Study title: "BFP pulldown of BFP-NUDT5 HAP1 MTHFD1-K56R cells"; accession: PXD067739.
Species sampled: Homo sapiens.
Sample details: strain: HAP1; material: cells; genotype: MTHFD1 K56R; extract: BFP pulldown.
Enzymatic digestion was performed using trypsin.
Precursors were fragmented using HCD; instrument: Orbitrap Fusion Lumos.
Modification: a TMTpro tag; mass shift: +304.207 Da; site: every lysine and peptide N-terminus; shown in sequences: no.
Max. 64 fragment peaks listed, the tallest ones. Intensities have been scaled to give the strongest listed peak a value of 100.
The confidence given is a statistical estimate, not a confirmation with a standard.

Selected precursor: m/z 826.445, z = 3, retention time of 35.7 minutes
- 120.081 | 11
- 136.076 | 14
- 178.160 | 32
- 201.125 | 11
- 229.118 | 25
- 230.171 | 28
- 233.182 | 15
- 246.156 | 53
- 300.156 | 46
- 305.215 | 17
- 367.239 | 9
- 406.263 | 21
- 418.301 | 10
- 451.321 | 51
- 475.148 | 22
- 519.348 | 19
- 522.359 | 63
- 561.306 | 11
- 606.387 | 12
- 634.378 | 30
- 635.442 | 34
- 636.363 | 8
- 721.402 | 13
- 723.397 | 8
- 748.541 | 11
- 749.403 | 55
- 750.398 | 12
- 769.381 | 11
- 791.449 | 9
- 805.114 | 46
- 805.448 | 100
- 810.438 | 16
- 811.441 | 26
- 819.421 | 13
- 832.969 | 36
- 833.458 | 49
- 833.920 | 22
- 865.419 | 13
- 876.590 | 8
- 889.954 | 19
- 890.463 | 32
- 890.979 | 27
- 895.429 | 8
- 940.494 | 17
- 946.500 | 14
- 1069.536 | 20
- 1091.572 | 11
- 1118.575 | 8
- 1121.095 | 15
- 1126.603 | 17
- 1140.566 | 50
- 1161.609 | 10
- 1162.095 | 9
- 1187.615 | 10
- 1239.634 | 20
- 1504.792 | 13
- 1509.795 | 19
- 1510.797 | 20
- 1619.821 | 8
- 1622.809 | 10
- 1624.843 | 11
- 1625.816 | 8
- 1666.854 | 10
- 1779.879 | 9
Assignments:
136.076 imm(Y)
305.215 tag ion
406.263 b1+
451.321 y1+
519.348 b2+
522.359 y2+
606.387 a3+
634.378 b3+
635.442 y3+
749.403 b4+
791.449 y10++
805.114 parent-CH4SO+++
805.448 parent-CH4SO+++ isotope
876.590 y5+
Plausible peptides: {"TLN[+0.9840]DM[+15.9949]RQEYEQLIAK": 0.99}
Modified residues: deamidation on N3 and oxidation on M5; Molecular formula: C95[13C]14H179N23[15N]4O35S; Calculated mass: 2476.3129 Da; Share of listed intensity explained: 35%; Backbone bonds with an ion: 9 of 14; Protein match: Keratin, type I cytoskeletal 9 (KRT9, P35527); Species: Homo sapiens; Order not shown by the fragments: R6-E10, Q11-L12